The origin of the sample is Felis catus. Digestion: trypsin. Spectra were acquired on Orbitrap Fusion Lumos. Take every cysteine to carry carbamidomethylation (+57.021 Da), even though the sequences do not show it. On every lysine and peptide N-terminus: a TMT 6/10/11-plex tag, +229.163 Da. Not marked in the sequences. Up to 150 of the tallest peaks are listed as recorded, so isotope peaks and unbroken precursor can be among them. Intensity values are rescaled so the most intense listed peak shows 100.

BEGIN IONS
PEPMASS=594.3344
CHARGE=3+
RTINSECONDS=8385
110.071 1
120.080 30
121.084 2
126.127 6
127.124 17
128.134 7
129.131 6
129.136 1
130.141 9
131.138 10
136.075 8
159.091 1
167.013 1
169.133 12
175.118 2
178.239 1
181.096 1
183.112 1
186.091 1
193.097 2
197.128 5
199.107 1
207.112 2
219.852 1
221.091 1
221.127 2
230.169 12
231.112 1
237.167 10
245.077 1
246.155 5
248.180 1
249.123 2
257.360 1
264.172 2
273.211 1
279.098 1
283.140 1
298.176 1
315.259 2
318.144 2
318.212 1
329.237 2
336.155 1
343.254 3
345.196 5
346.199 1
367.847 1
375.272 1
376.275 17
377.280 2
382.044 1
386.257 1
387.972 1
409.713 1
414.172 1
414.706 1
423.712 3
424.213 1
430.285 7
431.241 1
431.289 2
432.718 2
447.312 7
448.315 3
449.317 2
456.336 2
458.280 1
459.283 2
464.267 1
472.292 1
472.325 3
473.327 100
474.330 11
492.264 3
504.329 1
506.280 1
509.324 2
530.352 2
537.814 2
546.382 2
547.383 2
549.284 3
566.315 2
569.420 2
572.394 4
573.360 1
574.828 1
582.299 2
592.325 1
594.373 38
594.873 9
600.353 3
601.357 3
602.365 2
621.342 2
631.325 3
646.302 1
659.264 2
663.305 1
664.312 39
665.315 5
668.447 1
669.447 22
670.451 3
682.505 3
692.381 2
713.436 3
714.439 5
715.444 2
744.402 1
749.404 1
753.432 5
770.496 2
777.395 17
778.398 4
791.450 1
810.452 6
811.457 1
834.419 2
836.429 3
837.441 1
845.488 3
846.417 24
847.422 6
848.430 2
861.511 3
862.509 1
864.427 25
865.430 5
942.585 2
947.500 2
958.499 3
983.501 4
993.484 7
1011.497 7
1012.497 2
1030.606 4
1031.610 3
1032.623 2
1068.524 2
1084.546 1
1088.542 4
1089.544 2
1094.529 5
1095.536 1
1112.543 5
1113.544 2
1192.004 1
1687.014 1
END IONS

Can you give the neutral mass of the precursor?
That works out to 1779.981 Da: (m/z − 1.00728) × 3.

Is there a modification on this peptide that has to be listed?
None.

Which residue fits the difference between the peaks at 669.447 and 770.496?
The gap equals 101.049 and corresponds to threonine (T), which has a residue mass of 101.048.

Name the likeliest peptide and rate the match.
1) DFGDLSFTPVPK - 0.99

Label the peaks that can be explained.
{"120.080": "F immonium", "121.084": "F immonium M+1", "126.127": "reporter ion", "127.124": "reporter ion", "128.134": "reporter ion", "129.131": "reporter ion", "129.136": "reporter ion", "130.141": "reporter ion", "131.138": "reporter ion", "169.133": "internal PV-CO", "181.096": "internal TP-H2O", "197.128": "internal PV", "199.107": "internal TP", "221.127": "internal FT-CO", "230.169": "whole tag", "231.112": "internal FT-H2O", "237.167": "y(2)^2", "249.123": "internal FT", "298.176": "internal TPV", "318.144": "internal SFT-H2O", "336.155": "internal SFT", "345.196": "b(1)", "346.199": "b(1) M+1", "376.275": "y(1)", "377.280": "y(1) M+1", "459.283": "y(6)^2", "464.267": "a(2)", "473.327": "y(2)", "474.330": "y(2) M+1", "492.264": "b(2)", "549.284": "b(3)", "572.394": "y(3)", "646.302": "b(4)-H2O", "664.312": "b(4)", "665.315": "b(4) M+1", "669.447": "y(4)", "670.451": "y(4) M+1", "749.404": "a(5)", "770.496": "y(5)", "777.395": "b(5)", "778.398": "b(5) M+1", "836.429": "a(6)", "846.417": "b(6)-H2O", "847.422": "b(6)-H2O M+1", "848.430": "b(6)-H2O M+2", "864.427": "b(6)", "865.430": "b(6) M+1", "983.501": "a(7)", "993.484": "b(7)-H2O", "1011.497": "b(7)", "1012.497": "b(7) M+1", "1084.546": "a(8)", "1094.529": "b(8)-H2O", "1095.536": "b(8)-H2O M+1", "1112.543": "b(8)", "1113.544": "b(8) M+1"}